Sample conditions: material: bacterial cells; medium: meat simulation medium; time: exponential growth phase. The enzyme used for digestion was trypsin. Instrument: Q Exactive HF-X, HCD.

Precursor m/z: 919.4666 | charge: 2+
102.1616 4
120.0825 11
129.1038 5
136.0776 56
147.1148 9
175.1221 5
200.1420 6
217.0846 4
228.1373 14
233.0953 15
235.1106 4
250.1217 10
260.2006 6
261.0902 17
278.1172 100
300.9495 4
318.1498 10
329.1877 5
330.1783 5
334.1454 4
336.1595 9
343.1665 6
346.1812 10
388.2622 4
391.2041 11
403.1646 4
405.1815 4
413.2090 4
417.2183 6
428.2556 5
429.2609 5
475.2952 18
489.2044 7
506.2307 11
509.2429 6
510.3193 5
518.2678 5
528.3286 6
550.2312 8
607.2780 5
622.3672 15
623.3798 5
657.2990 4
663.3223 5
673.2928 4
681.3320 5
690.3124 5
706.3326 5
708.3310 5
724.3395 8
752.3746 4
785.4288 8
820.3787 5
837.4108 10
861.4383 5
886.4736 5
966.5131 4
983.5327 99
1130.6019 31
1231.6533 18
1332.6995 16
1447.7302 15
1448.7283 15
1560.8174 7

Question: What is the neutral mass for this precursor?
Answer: With 1.00728 as the proton mass, (m/z − 1.00728) × 2 = 1836.919 Da.

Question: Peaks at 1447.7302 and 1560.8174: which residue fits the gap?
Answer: The spacing of 113.0872 matches leucine or isoleucine (L/I), whose residue mass is 113.0841.

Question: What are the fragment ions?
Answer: 147.1148 is y1 +K, 260.2006 is y2 +I, 388.2622 is y3 +Q, 475.2952 is y4 +S, 622.3672 is y5 +F, 785.4288 is y6 +Y, 886.4736 is y7 +T, 983.5327 is y8 +P, 1130.6019 is y9 +F, 1231.6533 is y10 +T, 1332.6995 is y11 +T, 1447.7302 is y12 +D, 1560.8174 is y13 +L, 278.1172 is b2 +YN, 391.2041 is b3 +L, 506.2307 is b4 +D, 607.2780 is b5 +T, 708.3310 is b6 +T, 129.1038 is y1-H2O, 966.5131 is y8-NH3, 261.0902 is b2-NH3, 489.2044 is b4-NH3, 690.3124 is b6-H2O, 250.1217 is a2, 200.1420 is internal NL-CO, 217.0846 is internal DT, 228.1373 is internal NL, 235.1106 is internal FS, 329.1877 is internal SQI, 343.1665 is internal NLD, 346.1812 is internal TFP, 509.2429 is internal FPTY, 724.3395 is internal PTYFSQ, 120.0825 is imm F, 136.0776 is imm Y, 1448.7283 is y12 13C

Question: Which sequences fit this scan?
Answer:
1. YNLDTTFPTYFSQIK [0.99]

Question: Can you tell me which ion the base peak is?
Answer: Ion: b2. m/z: 278.1172. Corresponds to the first 2 residues (YN), charge 1+.

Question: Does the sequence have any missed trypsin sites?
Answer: It has none.

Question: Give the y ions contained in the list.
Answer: y1, y2, y3, y4, y5, y6, y7, y8, y9, y10, y11, y12 and y13.